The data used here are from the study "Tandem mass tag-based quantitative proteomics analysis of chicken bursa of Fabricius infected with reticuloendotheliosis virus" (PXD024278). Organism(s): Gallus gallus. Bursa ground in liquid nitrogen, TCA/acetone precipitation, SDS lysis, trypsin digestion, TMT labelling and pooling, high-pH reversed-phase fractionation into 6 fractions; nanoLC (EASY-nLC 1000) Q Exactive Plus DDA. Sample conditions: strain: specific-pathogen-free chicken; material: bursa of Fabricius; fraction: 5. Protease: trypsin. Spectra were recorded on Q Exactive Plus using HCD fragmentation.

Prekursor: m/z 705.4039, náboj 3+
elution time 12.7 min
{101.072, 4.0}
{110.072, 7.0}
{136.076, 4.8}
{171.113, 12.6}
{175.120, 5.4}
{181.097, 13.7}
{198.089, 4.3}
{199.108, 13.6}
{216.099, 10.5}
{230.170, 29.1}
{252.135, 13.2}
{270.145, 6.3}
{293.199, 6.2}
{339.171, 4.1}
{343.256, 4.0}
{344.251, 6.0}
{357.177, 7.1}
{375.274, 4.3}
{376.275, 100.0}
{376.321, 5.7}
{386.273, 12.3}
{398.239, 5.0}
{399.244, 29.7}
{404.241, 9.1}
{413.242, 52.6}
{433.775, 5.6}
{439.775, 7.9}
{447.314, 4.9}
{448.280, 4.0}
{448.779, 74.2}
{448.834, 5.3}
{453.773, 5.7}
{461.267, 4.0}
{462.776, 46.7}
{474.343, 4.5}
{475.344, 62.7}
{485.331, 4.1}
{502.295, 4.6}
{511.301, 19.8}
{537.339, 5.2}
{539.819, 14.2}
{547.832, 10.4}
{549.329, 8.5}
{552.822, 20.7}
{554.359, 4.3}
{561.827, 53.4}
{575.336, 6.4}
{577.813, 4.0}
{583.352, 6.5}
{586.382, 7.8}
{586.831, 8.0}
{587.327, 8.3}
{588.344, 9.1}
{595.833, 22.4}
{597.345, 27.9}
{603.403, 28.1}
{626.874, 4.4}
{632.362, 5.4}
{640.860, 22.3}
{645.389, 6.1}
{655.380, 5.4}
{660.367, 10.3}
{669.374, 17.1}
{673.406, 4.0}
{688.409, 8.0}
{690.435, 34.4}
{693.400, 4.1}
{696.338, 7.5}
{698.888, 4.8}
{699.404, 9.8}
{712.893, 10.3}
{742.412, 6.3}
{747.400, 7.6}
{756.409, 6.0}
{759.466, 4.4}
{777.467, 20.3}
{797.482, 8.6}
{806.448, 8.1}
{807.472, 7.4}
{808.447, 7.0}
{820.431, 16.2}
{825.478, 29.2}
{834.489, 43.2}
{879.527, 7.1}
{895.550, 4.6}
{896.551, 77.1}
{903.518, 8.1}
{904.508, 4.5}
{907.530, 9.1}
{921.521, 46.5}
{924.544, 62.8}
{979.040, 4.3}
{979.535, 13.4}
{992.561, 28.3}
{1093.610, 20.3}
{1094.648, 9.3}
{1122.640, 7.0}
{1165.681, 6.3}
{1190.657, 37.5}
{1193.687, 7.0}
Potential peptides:
  (tmt)-RPAPSSVPTASGSSQVK(tmt) (0.99)
Elemental formula: C85[13C]8H158N24[15N]2O29
Theoretical neutral mass: 2113.1897 Da
Explained intensity: 78%
Taxon: Gallus gallus
Precursor neutral mass: 2113.190 Da
Residues the ladder does not order: P2-A3, P4-S6
Peak identities: y(1) = 376.28, a(7) = 896.55, b(7) = 924.54, y(2) = 475.34, b(9)++ = 561.83, b(6)++ = 413.24, b(7)++ = 462.78, y(7) = 921.52, y(6) = 834.49, y(10) = 1190.66, y(4) = 690.44, b(6) = 825.48, whole tag = 230.17, y(8) = 992.56, y(3) = 603.40, b(10)++ = 597.35, y(10)++ = 595.83, b(11)++ = 640.86, b(9)-H2O++ = 552.82, y(5) = 777.47, y(9) = 1093.61, b(8)++ = 511.30, b(12)++ = 669.37, b(15)++ = 820.43, internal PT-H2O = 181.10, internal PT = 199.11, internal PTA-H2O = 252.14, internal PT-CO = 171.11, b(1) = 386.27, internal SQ = 216.10, b(12)-H2O++ = 660.37, b(13)++ = 712.89, parent-H2O+++ = 699.40, a(9) = 1094.65, b(6)-H2O++ = 404.24, b(10)-H2O++ = 588.34, b(7)-NH3 = 907.53, a(6) = 797.48, y(10)-NH3++ = 587.33, y(7)-H2O = 903.52, y(10)-H2O++ = 586.83, y(3)-NH3 = 586.38, b(14)-H2O++ = 747.40, b(6)-H2O = 807.47, internal PTAS = 357.18, b(9) = 1122.64, b(10) = 1193.69, b(6)-NH3 = 808.45, internal PTA = 270.15, a(10) = 1165.68, b(14)++ = 756.41, b(7)-H2O++ = 453.77, b(3)-NH3 = 537.34, b(8)-H2O++ = 502.30, y(5)-H2O = 759.47, internal SQ-H2O = 198.09, b(3) = 554.36, y(4)-NH3 = 673.41, y(7)++ = 461.27, imm(Q) = 101.07